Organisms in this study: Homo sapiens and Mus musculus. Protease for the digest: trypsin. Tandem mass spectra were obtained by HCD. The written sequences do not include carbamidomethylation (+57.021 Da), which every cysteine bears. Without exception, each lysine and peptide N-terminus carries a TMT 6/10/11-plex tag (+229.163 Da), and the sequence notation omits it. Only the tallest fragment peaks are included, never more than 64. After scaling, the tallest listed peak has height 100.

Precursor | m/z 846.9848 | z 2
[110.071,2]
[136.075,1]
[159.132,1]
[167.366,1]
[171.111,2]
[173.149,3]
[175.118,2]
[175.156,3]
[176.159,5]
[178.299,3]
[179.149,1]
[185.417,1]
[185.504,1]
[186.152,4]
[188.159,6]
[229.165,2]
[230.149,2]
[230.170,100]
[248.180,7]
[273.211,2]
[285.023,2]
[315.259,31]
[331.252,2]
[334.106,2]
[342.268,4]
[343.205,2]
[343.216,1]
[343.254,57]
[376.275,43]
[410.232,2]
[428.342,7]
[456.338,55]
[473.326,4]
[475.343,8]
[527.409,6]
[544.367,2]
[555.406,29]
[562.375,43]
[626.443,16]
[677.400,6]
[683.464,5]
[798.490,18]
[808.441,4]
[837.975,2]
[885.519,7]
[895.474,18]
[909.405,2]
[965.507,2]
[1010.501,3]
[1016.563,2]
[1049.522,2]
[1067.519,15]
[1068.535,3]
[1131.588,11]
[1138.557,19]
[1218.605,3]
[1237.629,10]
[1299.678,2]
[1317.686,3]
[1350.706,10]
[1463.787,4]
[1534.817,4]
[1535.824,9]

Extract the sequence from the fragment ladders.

The precursor at m/z 846.9848, charge 2+, has a neutral mass of 1691.955 Da.

y series, reading in from the C-terminus, initial value water plus a proton (19.018):
y1 376.275: +357.257 = K(+229.16)
y2 475.343: +99.068 = V
y3 562.375: +87.032 = S
y4 677.400: +115.025 = D
y5 808.441: +131.041 = M
y6 895.474: +87.033 = S
y7 1010.501: +115.027 = D
y8 1067.519: +57.018 = G
y9 1138.557: +71.038 = A
y10 1237.629: +99.072 = V
y11 1350.706: +113.077 = L/I
Delta mass, final y ion to intact peptide (MH+): 342.26 = L/I with the terminal +229.16

b series, N-terminal residue first, counted from a proton (1.007):
b1 343.254: +342.247 = L/I with the terminal +229.16
b2 456.338: +113.084 = L/I
b3 555.406: +99.068 = V
b4 626.443: +71.037 = A
b5 683.464: +57.021 = G
b6 798.490: +115.026 = D
b7 885.519: +87.029 = S
b8 1016.563: +131.044 = M
b9 1131.588: +115.025 = D
b? 1317.686: +186.098 = maybe W, or S + V; order not shown
Difference between MH+ less water and the last b ion: 357.27 = K(+229.16)

Matched to ILVAGDSMDSVK, 1691.953 Da calc. The ladders do not distinguish L from I.

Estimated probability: 0.99
Peak assignments: {"int VA": 171.111, "intact tag": 230.170, "a1": 315.259, "int DSM": 334.106, "b1": 343.254, "y1": 376.275, "a2": 428.342, "b2": 456.338, "y2": 475.343, "a3": 527.409, "y3-H2O": 544.367, "b3": 555.406, "y3": 562.375, "b4": 626.443, "y4": 677.400, "b5": 683.464, "b6": 798.490, "y5": 808.441, "prec-H2O++": 837.975, "b7": 885.519, "y6": 895.474, "y7": 1010.501, "b8": 1016.563, "y8": 1067.519, "b9": 1131.588, "y9": 1138.557, "y10": 1237.629, "b11-H2O": 1299.678, "b11": 1317.686, "y11": 1350.706}